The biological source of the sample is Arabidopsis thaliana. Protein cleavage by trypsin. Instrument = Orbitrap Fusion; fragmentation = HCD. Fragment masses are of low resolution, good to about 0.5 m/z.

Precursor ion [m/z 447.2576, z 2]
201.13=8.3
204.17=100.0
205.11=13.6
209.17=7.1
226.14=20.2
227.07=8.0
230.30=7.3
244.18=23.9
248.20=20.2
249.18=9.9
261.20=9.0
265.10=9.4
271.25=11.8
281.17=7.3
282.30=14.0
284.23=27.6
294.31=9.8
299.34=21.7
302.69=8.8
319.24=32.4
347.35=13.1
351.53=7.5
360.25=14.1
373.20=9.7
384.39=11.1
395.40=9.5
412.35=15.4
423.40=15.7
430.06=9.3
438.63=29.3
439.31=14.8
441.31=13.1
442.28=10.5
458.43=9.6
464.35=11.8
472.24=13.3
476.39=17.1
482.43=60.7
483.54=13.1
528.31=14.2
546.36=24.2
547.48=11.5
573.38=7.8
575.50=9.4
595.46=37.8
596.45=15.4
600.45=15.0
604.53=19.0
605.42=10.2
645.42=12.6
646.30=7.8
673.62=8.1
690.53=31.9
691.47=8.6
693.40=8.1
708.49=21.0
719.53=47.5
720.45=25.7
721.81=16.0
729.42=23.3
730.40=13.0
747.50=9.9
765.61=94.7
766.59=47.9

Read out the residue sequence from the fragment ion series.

The uncharged mass of the precursor at m/z 447.2576 (2+) is 892.501 Da.

The y-ion series, read from the C-terminus, with a start of 19.018 (water plus a proton):
y2 204.17: +185.15 = a gap consistent with A + N, or G + K/Q
y3 319.24: +115.07 = D
y4 482.43: +163.19 = Y
y5 595.46: +113.03 = L/I
y6 708.49: +113.03 = L/I
y7 765.61: +57.12 = G
The whole peptide (MH+) lies 127.90 above the last y ion, matching K/Q

b-ion series, N-terminus onward, starting at 1.007 (a proton):
b? 299.34: +298.33 = residues left unassigned
b? 412.35: +113.01 = L/I
b? 575.50: +163.15 = Y
b? 690.53: +115.03 = D
b? 747.50: +56.97 = G
(MH+ - H2O) less the final b ion: 128.00 = K/Q

The matched peptide is KGIIYDGK, calculated mass 892.502 Da. The ladders do not distinguish L from I or K from Q.

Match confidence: almost certain, 99%
Identified fragments:
204.17  y2
765.61  y7
482.43  y4
766.59  y7 M+1
595.46  y5
319.24  y3
690.53  b6
438.63  precursor-H2O^2
299.34  b3
708.49  y6
412.35  b4
596.45  y5 M+1
282.30  b3-NH3
483.54  y4 M+1
464.35  y4-H2O
271.25  a3
747.50  b7
395.40  b4-NH3
575.50  b5
281.17  b3-H2O